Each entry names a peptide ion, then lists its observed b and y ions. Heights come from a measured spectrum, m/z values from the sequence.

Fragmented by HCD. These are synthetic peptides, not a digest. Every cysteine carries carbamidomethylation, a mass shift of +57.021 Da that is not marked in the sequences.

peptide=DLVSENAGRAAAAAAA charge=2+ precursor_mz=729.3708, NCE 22
1) 161.092: 7 (y(2))
2) 229.118: 6 (b(2))
3) 232.129: 7 (y(3))
4) 303.166: 4 (y(4))
5) 328.187: 5 (b(3))
6) 374.203: 4 (y(5))
7) 507.254: 6 (b(10)²⁺)
8) 542.773: 18 (b(11)²⁺)
9) 578.291: 57 (b(12)²⁺)
10) 613.810: 89 (b(13)²⁺)
11) 649.328: 55 (b(14)²⁺)
12) 684.847: 18 (b(15)²⁺)
13) 729.400: 100 (y(9))
14) 800.437: 1 (y(10))
15) 914.480: 2 (y(11))
16) 942.464: 2 (b(9))
17) 1013.501: 2 (b(10))
18) 1043.523: 1 (y(12))
19) 1084.538: 9 (b(11))
20) 1130.555: 6 (y(13))
21) 1155.575: 10 (b(12))
22) 1226.612: 9 (b(13))
23) 1297.650: 4 (b(14))

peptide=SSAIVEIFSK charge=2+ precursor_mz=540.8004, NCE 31
1) 147.113: 5 (y(1))
2) 175.071: 14 (b(2))
3) 234.145: 14 (y(2))
4) 246.108: 34 (b(3))
5) 359.193: 9 (b(4))
6) 361.708: 1 (y(6)²⁺)
7) 381.213: 27 (y(3))
8) 418.250: 2 (y(7)²⁺)
9) 458.261: 1 (b(5))
10) 494.297: 19 (y(4))
11) 623.340: 34 (y(5))
12) 722.408: 100 (y(6))
13) 835.492: 51 (y(7))
14) 906.529: 23 (y(8))
15) 993.562: 2 (y(9))

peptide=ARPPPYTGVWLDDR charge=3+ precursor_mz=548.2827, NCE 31
1) 175.119: 48 (y(1))
2) 211.629: 8 (b(4)²⁺)
3) 228.146: 12 (b(2))
4) 260.156: 9 (b(5)²⁺)
5) 290.146: 41 (y(2))
6) 325.198: 9 (b(3))
7) 341.687: 2 (b(6)²⁺)
8) 352.672: 11 (y(5)²⁺)
9) 392.211: 5 (b(7)²⁺)
10) 405.173: 25 (y(3))
11) 420.722: 10 (b(8)²⁺)
12) 422.251: 3 (b(4))
13) 470.256: 9 (b(9)²⁺)
14) 518.257: 45 (y(4))
15) 563.296: 8 (b(10)²⁺)
16) 659.825: 3 (y(11)²⁺)
17) 682.367: 26 (b(6))
18) 704.336: 100 (y(5))
19) 708.351: 2 (y(12)²⁺)
20) 783.415: 8 (b(7))
21) 803.405: 12 (y(6))
22) 840.436: 50 (b(8))
23) 860.426: 26 (y(7))
24) 939.505: 21 (b(9))
25) 961.474: 12 (y(8))

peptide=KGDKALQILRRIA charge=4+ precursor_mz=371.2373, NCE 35
1) 203.139: 2 (y(2))
2) 301.151: 9 (b(3))
3) 314.716: 4 (y(5)²⁺)
4) 328.222: 1 (y(8)³⁺)
5) 359.240: 5 (y(3))
6) 371.258: 21 (y(6)²⁺)
7) 394.600: 9 (y(10)³⁺)
8) 427.270: 10 (b(11)³⁺)
9) 429.246: 4 (b(4))
10) 432.942: 5 (y(11)³⁺)
11) 435.288: 78 (y(7)²⁺)
12) 451.949: 28 (y(12)³⁺)
13) 491.830: 100 (y(8)²⁺)
14) 500.283: 2 (b(5))
15) 527.348: 92 (y(9)²⁺)
16) 591.396: 15 (y(10)²⁺)